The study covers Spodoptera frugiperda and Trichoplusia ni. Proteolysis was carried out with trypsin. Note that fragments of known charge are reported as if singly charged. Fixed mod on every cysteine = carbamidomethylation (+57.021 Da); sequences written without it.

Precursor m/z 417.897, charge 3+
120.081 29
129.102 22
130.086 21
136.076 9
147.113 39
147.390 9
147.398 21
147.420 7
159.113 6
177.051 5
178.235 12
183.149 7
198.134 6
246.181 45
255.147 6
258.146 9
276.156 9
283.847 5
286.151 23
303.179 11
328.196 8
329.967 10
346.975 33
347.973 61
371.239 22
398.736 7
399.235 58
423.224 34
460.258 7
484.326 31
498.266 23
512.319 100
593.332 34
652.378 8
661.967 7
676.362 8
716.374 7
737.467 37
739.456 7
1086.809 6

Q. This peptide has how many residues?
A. Number of residues: 10.

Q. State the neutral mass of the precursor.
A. Using (m/z − 1.00728) × 3, the mass is 1250.669 Da.

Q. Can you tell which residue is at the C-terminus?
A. It is lysine (K).

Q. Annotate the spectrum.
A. 147.113 [y1]; 276.156 [y2]; 423.224 [y3]; 593.332 [y5]; 286.151 [b2]; 399.235 [b3]; 512.319 [b4]; 716.374 [b6]; 129.102 [y1-H2O]; 130.086 [y1-NH3]; 258.146 [y2-H2O]; 676.362 [y6-CH4SO]; 652.378 [b6-CH4SO]; 371.239 [a3]; 484.326 [a4]; 120.081 [immonium F]

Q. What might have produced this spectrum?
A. RELLM[Oxidation]GIFEK
Confidence: confident, 99%

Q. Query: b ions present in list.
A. b2, b3, b4 and b6.

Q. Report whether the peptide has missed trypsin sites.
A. 1 (after R1).

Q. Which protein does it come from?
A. RNA helicase (LOC118281599, A0A2H1W8U6, Spodoptera frugiperda), residues 67 to 76; it is shared, with other genes numbering 1.